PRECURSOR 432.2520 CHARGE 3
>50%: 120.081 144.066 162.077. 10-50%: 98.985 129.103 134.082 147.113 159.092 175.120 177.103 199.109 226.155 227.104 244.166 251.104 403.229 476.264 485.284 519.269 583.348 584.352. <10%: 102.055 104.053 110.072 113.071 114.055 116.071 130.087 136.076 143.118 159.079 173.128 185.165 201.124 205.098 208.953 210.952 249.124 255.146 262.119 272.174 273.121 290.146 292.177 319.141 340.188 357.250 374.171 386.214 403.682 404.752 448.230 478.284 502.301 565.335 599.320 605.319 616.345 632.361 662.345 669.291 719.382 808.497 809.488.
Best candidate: LPEFPKPELPK 90% or PELPKFPEIPK 10%
The fragments do not clearly separate these candidates.
Formula: C63H99N13O16 | Calculated mass: 1293.7333 Da | Precursor mass error: +0.7 ppm | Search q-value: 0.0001 | Measured neutral mass: 1293.734 Da | Order not shown by the fragments: L1-E3, P5-K6, P7-E8
Identified fragments for the first candidate:
imm E 102.055
imm F 120.081
y(1)-H2O 129.103
y(1)-NH3 130.087
y(1) 147.113
y(2)-H2O 226.155
y(2) 244.166
y(5)++ 292.177
b(3) 340.188
y(3) 357.250
int(PEF) 374.171
y(7)++ 404.752
y(8)++ 478.284
y(5)-H2O 565.335
y(5) 583.348
int(PEFPK) 599.320
y(7) 808.497

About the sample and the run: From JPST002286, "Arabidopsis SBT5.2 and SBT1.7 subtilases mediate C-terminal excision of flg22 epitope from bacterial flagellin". Recorded for this sample: organism: Arabidopsis thaliana; strain: Columbia; material: submerged culture medium; genotype: wild type; medium: B5 liquid medium with 1% sucrose; extract: Lys-C/trypsin digest. The enzyme used for digestion was trypsin. Which instrument and fragmentation? Q Exactive and HCD.